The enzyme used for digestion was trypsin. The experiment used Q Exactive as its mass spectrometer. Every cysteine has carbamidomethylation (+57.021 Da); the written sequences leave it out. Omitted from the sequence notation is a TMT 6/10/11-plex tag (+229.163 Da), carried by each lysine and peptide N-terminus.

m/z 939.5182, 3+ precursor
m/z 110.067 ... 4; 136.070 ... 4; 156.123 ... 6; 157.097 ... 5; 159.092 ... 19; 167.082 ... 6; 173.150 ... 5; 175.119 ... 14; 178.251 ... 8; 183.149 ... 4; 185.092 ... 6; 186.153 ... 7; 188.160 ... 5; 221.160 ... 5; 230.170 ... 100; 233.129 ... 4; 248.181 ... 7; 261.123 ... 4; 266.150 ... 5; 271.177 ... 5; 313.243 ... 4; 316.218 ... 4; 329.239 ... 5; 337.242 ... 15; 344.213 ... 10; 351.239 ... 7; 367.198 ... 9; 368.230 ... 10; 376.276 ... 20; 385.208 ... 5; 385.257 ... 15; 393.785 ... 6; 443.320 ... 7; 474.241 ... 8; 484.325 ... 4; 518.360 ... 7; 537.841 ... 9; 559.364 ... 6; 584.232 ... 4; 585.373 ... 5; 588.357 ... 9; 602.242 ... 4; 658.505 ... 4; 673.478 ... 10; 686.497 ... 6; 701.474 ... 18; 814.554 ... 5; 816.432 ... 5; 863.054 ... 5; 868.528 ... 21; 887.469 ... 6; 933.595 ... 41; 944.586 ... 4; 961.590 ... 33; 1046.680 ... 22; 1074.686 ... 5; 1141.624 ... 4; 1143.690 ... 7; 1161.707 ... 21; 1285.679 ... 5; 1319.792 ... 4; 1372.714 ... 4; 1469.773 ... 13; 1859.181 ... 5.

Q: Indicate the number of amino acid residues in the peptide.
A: Length: 22 residues.

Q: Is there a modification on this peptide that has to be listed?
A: Modifications to report: none.

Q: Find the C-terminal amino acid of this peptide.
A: It is arginine (R).

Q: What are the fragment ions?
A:
175.12: y1
385.26: y3
484.33: y4
585.37: y5
868.53: y8
1141.62: y11
1285.68: y13
1372.71: y14
1469.77: y15
344.21: b1
701.47: b2
351.24: b2(2+)
961.59: b4
537.84: b5(2+)
1161.71: b6
271.18: y2-NH3
368.23: y3-NH3
1143.69: b6-H2O
316.22: a1
673.48: a2
933.60: a4
385.21: int. PSVT
159.09: Imm-W
230.17: intact tag

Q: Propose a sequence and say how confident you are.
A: NKPYISWPSSGGSEPSVTVPLR (99%)